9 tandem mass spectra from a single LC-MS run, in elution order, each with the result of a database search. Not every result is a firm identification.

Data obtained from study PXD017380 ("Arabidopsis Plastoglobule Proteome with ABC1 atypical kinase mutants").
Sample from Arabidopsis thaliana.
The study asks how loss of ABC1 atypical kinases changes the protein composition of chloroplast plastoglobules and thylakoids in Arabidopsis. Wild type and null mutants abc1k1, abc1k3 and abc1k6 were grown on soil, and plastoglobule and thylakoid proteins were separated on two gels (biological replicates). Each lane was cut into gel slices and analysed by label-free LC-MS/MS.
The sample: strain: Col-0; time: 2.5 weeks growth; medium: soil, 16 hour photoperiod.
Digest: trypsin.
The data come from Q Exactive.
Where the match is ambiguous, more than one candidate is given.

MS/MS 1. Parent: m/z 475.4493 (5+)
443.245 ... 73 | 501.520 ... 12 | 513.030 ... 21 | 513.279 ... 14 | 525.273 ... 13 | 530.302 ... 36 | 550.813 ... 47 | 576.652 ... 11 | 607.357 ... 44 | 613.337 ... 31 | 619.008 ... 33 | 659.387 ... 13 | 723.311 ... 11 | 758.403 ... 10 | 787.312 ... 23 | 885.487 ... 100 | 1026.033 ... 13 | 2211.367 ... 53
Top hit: EIEM[Oxidation]QREDLLSKPENIREK
P(correct): 0.90
Next best: none found
Monoisotopic mass: 2372.2006 Da
Marked peaks:
  885.487 y7
  443.245 y7(2+)
  550.813 y9(2+)
  607.357 y10(2+)
  619.008 y15(3+)
  513.279 ENIR internal
  659.387 y5

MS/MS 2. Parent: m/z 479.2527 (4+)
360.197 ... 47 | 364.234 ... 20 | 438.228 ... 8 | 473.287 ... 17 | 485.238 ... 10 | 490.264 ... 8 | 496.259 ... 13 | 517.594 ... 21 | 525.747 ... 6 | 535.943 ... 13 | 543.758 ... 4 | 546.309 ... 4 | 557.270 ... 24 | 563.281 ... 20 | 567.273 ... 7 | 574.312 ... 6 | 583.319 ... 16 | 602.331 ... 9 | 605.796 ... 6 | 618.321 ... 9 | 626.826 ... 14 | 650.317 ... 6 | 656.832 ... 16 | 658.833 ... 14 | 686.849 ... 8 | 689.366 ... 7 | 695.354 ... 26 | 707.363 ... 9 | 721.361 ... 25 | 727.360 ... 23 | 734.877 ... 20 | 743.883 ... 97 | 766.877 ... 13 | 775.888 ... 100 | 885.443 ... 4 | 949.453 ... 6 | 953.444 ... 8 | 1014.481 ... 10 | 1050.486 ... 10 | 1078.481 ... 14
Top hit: LLHPHFRYTM[Oxidation]EINAR
P(correct): 0.99
Next best: none found
Monoisotopic mass: 1912.9730 Da
Marked peaks:
  775.888 y12(2+)
  743.883 y12-CH4SO(2+)
  360.197 y3
  721.361 b11(2+)
  727.360 y11(2+)
  517.594 y12(3+)
  563.281 y13(3+)
  364.234 b3
  473.287 y4
  656.832 b10(2+)
  583.319 b9(2+)
  658.833 y10(2+)
  626.826 y10-CH4SO(2+)
  766.877 y12-H2O(2+)
  485.238 y11(3+)
  602.331 y5
  438.228 b10(3+)
  650.317 y10-NH3(2+)
  574.312 b9-H2O(2+)

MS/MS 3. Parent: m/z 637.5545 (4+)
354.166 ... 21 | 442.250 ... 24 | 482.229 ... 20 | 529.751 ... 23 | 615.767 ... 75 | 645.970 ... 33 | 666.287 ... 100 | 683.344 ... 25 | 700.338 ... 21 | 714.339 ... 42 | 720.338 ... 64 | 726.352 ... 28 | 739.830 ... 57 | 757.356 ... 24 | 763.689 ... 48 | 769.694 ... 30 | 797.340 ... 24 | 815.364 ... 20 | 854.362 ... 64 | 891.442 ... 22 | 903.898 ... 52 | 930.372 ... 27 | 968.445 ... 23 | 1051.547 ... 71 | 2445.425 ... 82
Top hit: ELEQLKVNDFTGDKDDEEHSAK
P(correct): 0.90
Next best: none found
Monoisotopic mass: 2546.1773 Da
Marked peaks:
  666.287 y12(2+)
  615.767 y11(2+)
  1051.547 b9-H2O
  854.362 y15(2+)
  739.830 y13(2+)
  903.898 y16(2+)
  930.372 y8
  442.250 y4
  797.340 y14(2+)
  529.751 y9(2+)
  354.166 b3-H2O
  700.338 y6
  482.229 b4-H2O
  815.364 y7

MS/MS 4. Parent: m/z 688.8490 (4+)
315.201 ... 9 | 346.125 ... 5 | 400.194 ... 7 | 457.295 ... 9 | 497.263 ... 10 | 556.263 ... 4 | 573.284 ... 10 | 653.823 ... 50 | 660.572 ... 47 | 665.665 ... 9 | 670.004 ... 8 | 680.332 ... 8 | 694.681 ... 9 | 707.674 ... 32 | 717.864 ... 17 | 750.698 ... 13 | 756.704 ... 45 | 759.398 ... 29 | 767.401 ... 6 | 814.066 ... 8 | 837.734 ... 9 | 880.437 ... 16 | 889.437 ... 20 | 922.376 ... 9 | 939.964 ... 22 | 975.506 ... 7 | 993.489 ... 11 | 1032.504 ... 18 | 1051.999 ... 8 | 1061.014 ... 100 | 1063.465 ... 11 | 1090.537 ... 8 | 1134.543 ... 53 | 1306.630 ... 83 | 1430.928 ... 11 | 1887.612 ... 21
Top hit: IKGWFGGGATDEVKPESPHSVEEAPK
P(correct): 0.99
Next best: none found
Monoisotopic mass: 2751.3504 Da
Marked peaks:
  1061.014 y21(2+)
  1306.630 y12
  1134.543 y22(2+)
  653.823 y12(2+)
  660.572 y25(4+)
  756.704 y22(3+)
  707.674 y21(3+)
  759.398 y7
  939.964 y17(2+)
  889.437 y16(2+)
  1032.504 y20(2+)
  717.864 y13(2+)
  880.437 b17(2+)
  993.489 y9
  497.263 y9(2+)
  573.284 y5
  315.201 y3
  837.734 y24(3+)
  1090.537 b11
  1051.999 y21-H2O(2+)
  975.506 b10
  767.401 y14(2+)
  346.125 TDE internal
  556.263 y5-NH3

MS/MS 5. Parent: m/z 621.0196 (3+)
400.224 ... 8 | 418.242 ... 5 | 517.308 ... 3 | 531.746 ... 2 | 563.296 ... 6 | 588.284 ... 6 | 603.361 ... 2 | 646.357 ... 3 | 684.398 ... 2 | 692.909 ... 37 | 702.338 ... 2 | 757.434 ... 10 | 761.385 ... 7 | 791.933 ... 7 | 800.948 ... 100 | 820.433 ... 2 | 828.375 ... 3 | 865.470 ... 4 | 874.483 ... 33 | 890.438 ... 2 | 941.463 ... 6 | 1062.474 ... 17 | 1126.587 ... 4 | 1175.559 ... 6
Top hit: LFSEPVRLVEKYPAGR
P(correct): 0.90
Next best: none found
Monoisotopic mass: 1860.0258 Da
Marked peaks:
  800.948 y14(2+)
  692.909 y12(2+)
  874.483 y15(2+)
  757.434 y13(2+)
  791.933 y14-H2O(2+)
  563.296 y5
  865.470 y15-H2O(2+)
  820.433 y7
  684.398 y12-NH3(2+)

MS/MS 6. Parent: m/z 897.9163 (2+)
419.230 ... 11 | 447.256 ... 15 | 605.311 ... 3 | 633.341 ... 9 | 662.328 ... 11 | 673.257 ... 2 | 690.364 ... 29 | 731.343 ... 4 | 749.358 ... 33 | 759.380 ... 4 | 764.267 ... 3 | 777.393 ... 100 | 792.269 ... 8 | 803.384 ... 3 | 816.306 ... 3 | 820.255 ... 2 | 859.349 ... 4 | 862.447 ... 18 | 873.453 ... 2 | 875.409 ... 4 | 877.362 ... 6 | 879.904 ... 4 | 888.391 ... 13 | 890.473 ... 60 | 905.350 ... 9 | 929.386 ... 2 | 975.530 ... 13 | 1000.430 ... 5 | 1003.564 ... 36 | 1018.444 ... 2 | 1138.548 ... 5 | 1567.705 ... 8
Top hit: no peptide assigned

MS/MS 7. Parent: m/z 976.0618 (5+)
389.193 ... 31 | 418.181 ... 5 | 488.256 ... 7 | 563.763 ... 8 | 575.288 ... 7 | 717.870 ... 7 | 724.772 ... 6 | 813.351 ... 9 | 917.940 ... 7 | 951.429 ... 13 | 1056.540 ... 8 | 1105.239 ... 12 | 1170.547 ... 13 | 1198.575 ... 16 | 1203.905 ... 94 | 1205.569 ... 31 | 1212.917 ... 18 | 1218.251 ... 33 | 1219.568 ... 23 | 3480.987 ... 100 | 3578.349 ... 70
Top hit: unassigned

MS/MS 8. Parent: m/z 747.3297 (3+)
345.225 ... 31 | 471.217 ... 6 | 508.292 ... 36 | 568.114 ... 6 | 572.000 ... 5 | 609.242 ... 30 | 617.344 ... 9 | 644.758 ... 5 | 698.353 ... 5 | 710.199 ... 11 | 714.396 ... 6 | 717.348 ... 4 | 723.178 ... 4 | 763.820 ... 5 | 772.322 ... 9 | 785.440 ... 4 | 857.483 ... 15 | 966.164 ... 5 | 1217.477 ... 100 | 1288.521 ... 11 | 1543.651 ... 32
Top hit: unknown

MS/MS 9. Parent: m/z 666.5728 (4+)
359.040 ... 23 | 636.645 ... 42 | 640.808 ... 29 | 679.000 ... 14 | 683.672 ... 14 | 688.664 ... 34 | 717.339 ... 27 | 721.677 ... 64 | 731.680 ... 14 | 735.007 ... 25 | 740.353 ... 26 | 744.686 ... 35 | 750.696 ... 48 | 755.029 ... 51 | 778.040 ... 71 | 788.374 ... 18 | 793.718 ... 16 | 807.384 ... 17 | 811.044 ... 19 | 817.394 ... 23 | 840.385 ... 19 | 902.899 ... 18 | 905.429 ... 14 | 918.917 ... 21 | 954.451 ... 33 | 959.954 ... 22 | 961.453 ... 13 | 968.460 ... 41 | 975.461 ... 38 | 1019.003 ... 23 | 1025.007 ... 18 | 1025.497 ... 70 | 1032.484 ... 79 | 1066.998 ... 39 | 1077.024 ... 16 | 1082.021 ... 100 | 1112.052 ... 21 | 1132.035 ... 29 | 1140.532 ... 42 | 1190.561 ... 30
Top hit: none found